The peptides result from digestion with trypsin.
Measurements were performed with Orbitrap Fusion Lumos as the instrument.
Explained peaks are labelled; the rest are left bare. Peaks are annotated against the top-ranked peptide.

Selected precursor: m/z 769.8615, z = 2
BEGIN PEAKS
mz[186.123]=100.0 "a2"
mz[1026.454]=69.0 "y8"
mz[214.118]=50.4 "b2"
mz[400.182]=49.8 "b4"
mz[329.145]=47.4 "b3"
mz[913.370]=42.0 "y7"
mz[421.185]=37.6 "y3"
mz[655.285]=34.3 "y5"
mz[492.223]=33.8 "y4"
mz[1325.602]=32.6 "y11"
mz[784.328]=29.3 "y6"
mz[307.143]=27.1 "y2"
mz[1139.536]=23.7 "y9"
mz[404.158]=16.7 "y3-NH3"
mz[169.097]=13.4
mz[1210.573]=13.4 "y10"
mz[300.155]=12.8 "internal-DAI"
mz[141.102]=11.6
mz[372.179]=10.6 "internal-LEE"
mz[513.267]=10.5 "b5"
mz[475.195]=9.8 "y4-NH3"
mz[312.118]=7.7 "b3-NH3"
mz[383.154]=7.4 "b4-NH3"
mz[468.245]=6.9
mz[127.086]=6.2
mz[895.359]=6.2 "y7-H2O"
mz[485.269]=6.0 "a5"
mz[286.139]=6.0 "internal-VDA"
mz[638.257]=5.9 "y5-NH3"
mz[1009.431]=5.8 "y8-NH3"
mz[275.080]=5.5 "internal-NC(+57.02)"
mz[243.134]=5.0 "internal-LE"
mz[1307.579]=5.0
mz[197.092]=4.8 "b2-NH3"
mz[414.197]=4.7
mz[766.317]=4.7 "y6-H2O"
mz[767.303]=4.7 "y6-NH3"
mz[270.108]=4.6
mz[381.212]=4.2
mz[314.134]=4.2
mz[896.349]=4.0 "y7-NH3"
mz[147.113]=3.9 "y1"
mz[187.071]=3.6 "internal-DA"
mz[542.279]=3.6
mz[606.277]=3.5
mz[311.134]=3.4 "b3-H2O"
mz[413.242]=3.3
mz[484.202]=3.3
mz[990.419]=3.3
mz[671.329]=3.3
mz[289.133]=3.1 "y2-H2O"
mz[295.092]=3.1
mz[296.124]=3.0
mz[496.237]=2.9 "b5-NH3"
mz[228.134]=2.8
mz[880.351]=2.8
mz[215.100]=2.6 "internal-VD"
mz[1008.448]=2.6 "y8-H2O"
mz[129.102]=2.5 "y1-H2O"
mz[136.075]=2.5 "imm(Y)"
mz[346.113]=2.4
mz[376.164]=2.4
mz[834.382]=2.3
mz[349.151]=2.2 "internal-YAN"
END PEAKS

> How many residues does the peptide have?
Length: 13 residues.

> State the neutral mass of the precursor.
1537.708 Da, from (m/z − 1.00728) × 2.

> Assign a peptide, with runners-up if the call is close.
NVDAILEEYANC(+57.02)K
Probability correct: 0.99

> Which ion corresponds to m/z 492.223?
The ion y4 accounts for m/z 492.223: the last 4 residues (ANCK), charge 1+.